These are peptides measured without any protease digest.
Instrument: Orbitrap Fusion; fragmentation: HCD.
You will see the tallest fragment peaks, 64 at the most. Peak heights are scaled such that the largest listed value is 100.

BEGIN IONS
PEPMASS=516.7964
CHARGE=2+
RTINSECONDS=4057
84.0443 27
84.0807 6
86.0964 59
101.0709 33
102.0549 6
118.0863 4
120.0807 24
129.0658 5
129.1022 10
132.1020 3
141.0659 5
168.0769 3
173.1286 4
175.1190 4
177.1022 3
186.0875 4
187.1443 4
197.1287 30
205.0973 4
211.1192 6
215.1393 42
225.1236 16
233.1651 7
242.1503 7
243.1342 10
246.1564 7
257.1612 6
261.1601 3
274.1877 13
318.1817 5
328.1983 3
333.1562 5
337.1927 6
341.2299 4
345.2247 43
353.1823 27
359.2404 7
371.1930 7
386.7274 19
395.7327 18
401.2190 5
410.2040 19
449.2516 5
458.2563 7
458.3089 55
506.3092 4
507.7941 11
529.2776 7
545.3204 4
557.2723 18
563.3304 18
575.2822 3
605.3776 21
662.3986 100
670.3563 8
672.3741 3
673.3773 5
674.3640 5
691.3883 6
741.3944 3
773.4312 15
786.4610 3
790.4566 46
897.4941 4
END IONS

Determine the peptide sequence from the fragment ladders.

Precursor record: m/z 516.7964 | charge 2+ | neutral mass 1031.578 Da.

Reading the y ions from the C-terminus, with water plus a proton (19.018) as the start:
y1 118.0863: +99.0685 = V
y2 274.1877: +156.1014 = R
y3 345.2247: +71.0370 = A
y4 458.3089: +113.0842 = L/I
y5 605.3776: +147.0687 = F
y6 662.3986: +57.0210 = G
y7 790.4566: +128.0580 = Q
Mass difference, last y ion to MH+: 242.13 = tentatively E + L/I, or K + N, order unknown

b series, N-terminal residue first, counted from a proton (1.007):
b2 243.1342: +242.1269 = tentatively E + L/I, or K + N, order unknown
b3 371.1930: +128.0588 = Q
b5 575.2822: +204.0892 = tentatively F + G, order unknown

These singly charged ions give only part of the sequence: {242.1269}QGFLARV. L stands for leucine or isoleucine, which have the same mass.

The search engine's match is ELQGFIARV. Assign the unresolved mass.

- EL: calculated 242.127, observed 242.1269
Whole peptide: calculated 1031.576 Da, measured 1031.578.

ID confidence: almost certain, 99%
Marked peaks:
y1+ 118.0863
y2+ 274.1877
y3+ 345.2247
y4+ 458.3089
y5+ 605.3776
y6+ 662.3986
y7+ 790.4566
y7++ 395.7327
b2+ 243.1342
b3+ 371.1930
b5+ 575.2822
b8++ 458.2563
y2-NH3+ 257.1612
y3-NH3+ 328.1983
y7-NH3+ 773.4312
b2-H2O+ 225.1236
b3-H2O+ 353.1823
b4-H2O+ 410.2040
b5-H2O+ 557.2723
b6-H2O+ 670.3563
b7-H2O+ 741.3944
b8-H2O+ 897.4941
b8-H2O++ 449.2516
a1+ 102.0549
a2+ 215.1393
p-H2O++ 507.7941
GF-CO internal 177.1022
QG internal 186.0875
GF internal 205.0973
FI-CO internal 233.1651
LQ internal 242.1503
FI internal 261.1601
GFI internal 318.1817
QGF internal 333.1562
IAR internal 341.2299
E-H2O immonium 84.0443
L/I immonium 86.0964
Q immonium 101.0709
F immonium 120.0807